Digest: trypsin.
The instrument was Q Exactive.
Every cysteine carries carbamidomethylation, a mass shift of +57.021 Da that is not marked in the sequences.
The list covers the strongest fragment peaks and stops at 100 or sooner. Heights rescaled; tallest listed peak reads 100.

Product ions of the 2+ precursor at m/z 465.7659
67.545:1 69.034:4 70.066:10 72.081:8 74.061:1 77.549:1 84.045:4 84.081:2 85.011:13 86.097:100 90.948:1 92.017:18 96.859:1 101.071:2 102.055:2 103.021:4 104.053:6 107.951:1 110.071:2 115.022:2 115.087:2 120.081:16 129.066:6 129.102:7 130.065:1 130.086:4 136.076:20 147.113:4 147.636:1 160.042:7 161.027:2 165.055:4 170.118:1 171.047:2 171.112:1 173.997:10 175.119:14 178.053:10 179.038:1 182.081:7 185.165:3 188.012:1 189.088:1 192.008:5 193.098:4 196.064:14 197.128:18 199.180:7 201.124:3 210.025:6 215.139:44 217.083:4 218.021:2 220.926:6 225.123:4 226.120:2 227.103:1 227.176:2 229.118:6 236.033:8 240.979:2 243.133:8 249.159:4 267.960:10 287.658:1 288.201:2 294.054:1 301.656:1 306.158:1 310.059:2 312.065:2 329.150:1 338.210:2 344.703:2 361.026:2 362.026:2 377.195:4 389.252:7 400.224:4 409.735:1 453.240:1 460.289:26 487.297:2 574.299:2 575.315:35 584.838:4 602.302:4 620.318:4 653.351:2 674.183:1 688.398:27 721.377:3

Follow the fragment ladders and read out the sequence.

Given a precursor m/z of 465.7659 and a charge of 2+, the neutral mass equals 929.517 Da.

Beginning at water plus a proton (19.018), read the y ions from the C-terminus:
y1 175.119: +156.101 = R
y2 288.201: +113.082 = L/I
y3 389.252: +101.051 = T
y4 460.289: +71.037 = A
y5 575.315: +115.026 = D
y6 688.398: +113.083 = L/I
Difference between MH+ and the last y ion: 242.13 = a gap that may be E + L/I, or K + N (this step gives no order)

Combined: <242.13>LDATLR. These steps give only the mass of each gap. Any L could be I.

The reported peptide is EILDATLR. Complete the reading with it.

242.13 = EI (calculated 242.127)
Its calculated mass is 929.518 Da, and the precursor gives 929.517.

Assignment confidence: high
Interpreted peaks: 74.061 = imm(T), 84.045 = imm(E-H2O), 86.097 = imm(L/I), 102.055 = a1+, 175.119 = y1+, 199.180 = internal IL-CO, 201.124 = internal LD-CO, 215.139 = a2+, 225.123 = b2-H2O+, 227.176 = internal IL, 229.118 = internal LD, 243.133 = b2+, 288.201 = y2+, 338.210 = b3-H2O+, 344.703 = y6++, 389.252 = y3+, 460.289 = y4+, 575.315 = y5+, 688.398 = y6+